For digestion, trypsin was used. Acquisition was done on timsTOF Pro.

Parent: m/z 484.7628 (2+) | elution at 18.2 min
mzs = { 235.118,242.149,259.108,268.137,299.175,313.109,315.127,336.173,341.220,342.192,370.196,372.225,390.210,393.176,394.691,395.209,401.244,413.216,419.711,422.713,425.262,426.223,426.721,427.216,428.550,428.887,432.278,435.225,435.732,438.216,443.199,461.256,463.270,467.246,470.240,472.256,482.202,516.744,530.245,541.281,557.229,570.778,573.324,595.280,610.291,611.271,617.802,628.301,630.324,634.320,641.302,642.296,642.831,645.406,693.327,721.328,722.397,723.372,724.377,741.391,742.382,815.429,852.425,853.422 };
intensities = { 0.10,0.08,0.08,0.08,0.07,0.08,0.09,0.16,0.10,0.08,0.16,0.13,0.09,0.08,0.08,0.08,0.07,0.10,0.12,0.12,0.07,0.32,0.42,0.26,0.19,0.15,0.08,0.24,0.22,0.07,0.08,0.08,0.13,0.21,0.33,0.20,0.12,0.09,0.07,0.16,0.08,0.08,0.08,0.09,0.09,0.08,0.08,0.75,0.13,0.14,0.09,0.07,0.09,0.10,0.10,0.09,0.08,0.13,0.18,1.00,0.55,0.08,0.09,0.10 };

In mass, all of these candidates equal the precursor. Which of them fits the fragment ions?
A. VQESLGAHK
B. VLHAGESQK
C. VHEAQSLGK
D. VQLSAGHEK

The peptide is VQLSAGHEK (D). b and y ions matched in the spectrum: 2 for A, 1 for B, 1 for C and 7 for D.

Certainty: 99%
Interpreted peaks: {"242.15": "internal QL", "341.22": "b3", "395.21": "y3-H2O", "413.22": "y3", "426.22": "y8-H2O²⁺", "426.72": "y8-NH3²⁺", "435.23": "y8²⁺", "470.24": "y4", "541.28": "y5", "610.29": "y6-H2O", "611.27": "y6-NH3", "628.30": "y6", "723.37": "y7-H2O", "724.38": "y7-NH3", "741.39": "y7", "852.43": "y8-NH3", "853.42": "y8-NH3+i"}